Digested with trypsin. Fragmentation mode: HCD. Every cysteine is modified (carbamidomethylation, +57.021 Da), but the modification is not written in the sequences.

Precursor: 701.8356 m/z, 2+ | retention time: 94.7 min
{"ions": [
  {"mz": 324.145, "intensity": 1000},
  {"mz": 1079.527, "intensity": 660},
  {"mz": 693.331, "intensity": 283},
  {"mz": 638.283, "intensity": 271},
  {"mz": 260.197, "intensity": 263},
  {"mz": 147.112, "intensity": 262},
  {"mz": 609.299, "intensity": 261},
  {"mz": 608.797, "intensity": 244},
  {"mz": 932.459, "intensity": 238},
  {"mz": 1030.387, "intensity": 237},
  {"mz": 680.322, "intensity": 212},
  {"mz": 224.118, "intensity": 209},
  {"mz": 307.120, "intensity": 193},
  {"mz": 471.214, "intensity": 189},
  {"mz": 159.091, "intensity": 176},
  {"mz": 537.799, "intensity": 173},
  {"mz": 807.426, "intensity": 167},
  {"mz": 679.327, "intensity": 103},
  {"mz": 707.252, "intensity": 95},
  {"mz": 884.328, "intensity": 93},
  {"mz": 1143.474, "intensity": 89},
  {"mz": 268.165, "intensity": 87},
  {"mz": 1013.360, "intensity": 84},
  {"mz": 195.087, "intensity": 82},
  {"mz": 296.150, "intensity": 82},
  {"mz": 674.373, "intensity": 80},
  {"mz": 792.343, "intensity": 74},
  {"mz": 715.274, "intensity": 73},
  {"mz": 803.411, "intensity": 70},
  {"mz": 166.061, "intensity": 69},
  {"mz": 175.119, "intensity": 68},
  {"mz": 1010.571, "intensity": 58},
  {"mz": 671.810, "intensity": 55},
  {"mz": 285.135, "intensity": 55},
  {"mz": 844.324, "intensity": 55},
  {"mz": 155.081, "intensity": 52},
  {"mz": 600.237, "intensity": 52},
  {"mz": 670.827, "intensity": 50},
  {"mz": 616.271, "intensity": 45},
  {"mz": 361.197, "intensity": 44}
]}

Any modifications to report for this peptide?
No modification to report.

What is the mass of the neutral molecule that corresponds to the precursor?
(m/z − 1.00728) × 2 = 1401.657 Da.

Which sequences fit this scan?
WHFEEGDEILK
Match probability: 99%

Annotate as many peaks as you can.
b2 = 324.145; y9 = 1079.527; y2 = 260.197; y1 = 147.112; y10 2+ M+1 = 609.299; y10 2+ = 608.797; y8 = 932.459; b8 = 1030.387; b3 = 471.214; Imm-W = 159.091; b9 = 1143.474; a2 = 296.150; y6 = 674.373; y7 = 803.411; int HF = 285.135

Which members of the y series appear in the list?
y1, y2, y6, y7, y8, y9 and y10.

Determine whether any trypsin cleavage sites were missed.
None present.

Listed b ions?
b2, b3, b8 and b9.

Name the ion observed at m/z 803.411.
m/z 803.411 is due to y7, that is, the last 7 residues (EGDEILK), charge 1+.